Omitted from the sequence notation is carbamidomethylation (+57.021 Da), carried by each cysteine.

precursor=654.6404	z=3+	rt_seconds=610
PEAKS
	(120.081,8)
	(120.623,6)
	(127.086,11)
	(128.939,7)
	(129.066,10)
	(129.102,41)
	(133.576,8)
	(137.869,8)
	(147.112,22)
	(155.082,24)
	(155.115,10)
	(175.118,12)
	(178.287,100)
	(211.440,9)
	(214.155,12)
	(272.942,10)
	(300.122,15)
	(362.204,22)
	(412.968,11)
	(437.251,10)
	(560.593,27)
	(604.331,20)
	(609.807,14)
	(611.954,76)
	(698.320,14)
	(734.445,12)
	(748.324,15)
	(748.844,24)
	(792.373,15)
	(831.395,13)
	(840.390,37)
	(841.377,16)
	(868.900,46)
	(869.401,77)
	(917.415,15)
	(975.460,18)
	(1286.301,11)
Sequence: GAPGPSTCMKENQLESQK (confidence 0.90)
Modified residues: only the fixed ones; Monoisotopic mass: 1960.8983 Da; Precursor mass error: +0.6 ppm; Cleavages seen: 6 of 17; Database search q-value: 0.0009; Protein: A-kinase anchor protein 4 (Akap4, Q60662); Taxon: Mus musculus
Ion assignments:
- y15^2 iso1, 869.40
- y16^3, 611.95
- y15^2, 868.90
- y1-18, 129.10
- y14^2, 840.39
- y1, 147.11
- y3, 362.20
- y5, 604.33
- y16^2, 917.42
- b2, 129.07

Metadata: This one is from Mus musculus. For digestion, trypsin was used. Recorded with HCD fragmentation (instrument: LTQ Orbitrap Elite).